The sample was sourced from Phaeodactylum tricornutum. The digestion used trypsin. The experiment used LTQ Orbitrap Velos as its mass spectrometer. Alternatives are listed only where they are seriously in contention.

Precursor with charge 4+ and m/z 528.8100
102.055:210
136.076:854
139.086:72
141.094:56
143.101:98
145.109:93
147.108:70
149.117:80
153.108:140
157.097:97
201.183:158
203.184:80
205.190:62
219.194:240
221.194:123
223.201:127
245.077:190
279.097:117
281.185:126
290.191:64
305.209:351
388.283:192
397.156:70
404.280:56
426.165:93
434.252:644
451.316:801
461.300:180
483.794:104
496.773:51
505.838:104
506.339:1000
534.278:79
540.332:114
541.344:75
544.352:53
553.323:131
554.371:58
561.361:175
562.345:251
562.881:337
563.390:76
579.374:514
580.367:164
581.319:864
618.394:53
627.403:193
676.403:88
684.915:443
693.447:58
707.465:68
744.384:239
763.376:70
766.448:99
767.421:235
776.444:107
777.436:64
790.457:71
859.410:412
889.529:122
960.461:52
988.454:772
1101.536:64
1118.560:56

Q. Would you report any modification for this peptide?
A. Yes (an iTRAQ 8-plex tag on the N-terminus, an iTRAQ 8-plex tag on K7 and an iTRAQ 8-plex tag on K9).

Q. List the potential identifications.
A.
#1 [iTRAQ8plex]-EFYDELK[iTRAQ8plex]QK[iTRAQ8plex] | 0.99

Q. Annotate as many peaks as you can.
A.
102.06 → imm. E
136.08 → imm. Y
245.08 → int. DE
279.10 → int. YD
290.19 → y2²⁺
305.21 → tag ion
426.17 → int. FYD
434.25 → b1
451.32 → y1
506.34 → y3²⁺
553.32 → a2
554.37 → y4-NH3²⁺
561.36 → y2-H2O
562.35 → y2-NH3
562.88 → y4²⁺
579.37 → y2
581.32 → b2
618.39 → y5-H2O²⁺
627.40 → y5²⁺
676.40 → y6-NH3²⁺
684.92 → y6²⁺
744.38 → b3
766.45 → y7²⁺
767.42 → b7²⁺
790.46 → int. DELK[iTRAQ8plex]
859.41 → b4
960.46 → a5
988.45 → b5
1101.54 → b6

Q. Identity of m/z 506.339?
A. It is y3²⁺ at m/z 506.339: the last 3 residues (KQK), charge 2+.

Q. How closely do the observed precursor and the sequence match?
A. A theoretical m/z of 528.8080 puts the error at +3.7 ppm.

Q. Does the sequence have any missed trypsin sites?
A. 1 left uncut: after K7.